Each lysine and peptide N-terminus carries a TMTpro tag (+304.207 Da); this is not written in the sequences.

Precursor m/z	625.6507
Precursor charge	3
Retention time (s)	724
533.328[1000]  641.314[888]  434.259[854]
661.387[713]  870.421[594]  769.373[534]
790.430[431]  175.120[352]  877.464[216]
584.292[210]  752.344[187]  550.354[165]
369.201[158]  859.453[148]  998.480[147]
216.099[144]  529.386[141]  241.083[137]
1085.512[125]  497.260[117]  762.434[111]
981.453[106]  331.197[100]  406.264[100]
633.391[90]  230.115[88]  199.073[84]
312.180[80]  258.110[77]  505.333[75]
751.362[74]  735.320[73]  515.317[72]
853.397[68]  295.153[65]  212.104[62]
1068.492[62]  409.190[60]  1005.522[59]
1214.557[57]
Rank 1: EVQESQTQGSQGHR
Match confidence: high
Modifications: only the fixed ones; Formula: C69[13C]7H124N24[15N]2O29; Theoretical neutral mass: 1873.9203 Da; Share of listed intensity explained: 91%; From protein: Rho GTPase-activating protein 31 (Arhgap31, A6X8Z5); Observed mass: 1873.930 Da; Residues the ladder does not order: none
Interpreted peaks:
y1 175.120
y2 312.180
y3 369.201
y4 497.260
y5 584.292
y6 641.314
y7 769.373
y8 870.421
y9 998.480
y10 1085.512
y11 1214.557
b1 434.259
b2 533.328
b3 661.387
b4 790.430
b5 877.464
b6 1005.522
y2-17 295.153
y7-18 751.362
y7-17 752.344
y8-17 853.397
y9-17 981.453
y10-17 1068.492
b2-18 515.317
b5-18 859.453
a1 406.264
a2 505.333
a3 633.391
a4 762.434
QT-18 internal 212.104
SQ internal 216.099
QT internal 230.115
QE internal 258.110

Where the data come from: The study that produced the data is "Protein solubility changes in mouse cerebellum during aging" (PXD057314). organism=Mus musculus. Sample conditions: run type: fraction series; material: cerebellum; fraction: 20. The protein sample was treated with trypsin for digestion. Instrument: Orbitrap Exploris 480, HCD.